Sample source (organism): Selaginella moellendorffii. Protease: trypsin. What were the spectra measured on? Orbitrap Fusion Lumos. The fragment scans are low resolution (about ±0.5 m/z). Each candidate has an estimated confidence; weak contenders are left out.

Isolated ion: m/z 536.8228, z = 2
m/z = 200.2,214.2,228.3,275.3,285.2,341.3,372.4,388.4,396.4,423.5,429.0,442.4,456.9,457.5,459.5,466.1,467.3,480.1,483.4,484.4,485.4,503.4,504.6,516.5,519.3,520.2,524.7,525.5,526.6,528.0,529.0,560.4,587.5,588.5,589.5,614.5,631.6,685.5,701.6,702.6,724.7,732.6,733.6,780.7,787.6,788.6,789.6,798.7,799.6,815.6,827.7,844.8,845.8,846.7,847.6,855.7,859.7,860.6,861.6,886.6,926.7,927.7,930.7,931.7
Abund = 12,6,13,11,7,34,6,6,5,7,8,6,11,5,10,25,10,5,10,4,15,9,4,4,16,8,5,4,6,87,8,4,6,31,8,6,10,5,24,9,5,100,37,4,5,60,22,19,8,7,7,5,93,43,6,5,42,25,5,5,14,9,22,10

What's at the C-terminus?
K = lysine.

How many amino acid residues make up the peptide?
The peptide has 10 residues.

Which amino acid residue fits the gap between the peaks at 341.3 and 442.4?
The two peaks differ by 101.1; this matches threonine (T), residue mass 101.0.

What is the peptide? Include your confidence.
NLITQSAVVK (0.99)

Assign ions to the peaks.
{"200.2": "a2", "228.3": "b2", "341.3": "b3", "423.5": "y8++", "442.4": "b4", "480.1": "y9++", "485.4": "y5-H2O", "503.4": "y5", "528.0": "prec-H2O++", "614.5": "y6-NH3", "631.6": "y6", "732.6": "y7", "733.6": "y7 iso1", "845.8": "y8", "846.7": "y8 iso1", "926.7": "b9", "927.7": "b9 iso1"}

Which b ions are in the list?
b2, b3, b4 and b9.

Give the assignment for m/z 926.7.
What appears at m/z 926.7 is b9, namely the first 9 residues (NLITQSAVV), charge 1+.

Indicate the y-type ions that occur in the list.
y5, y6, y7, y8 and y9.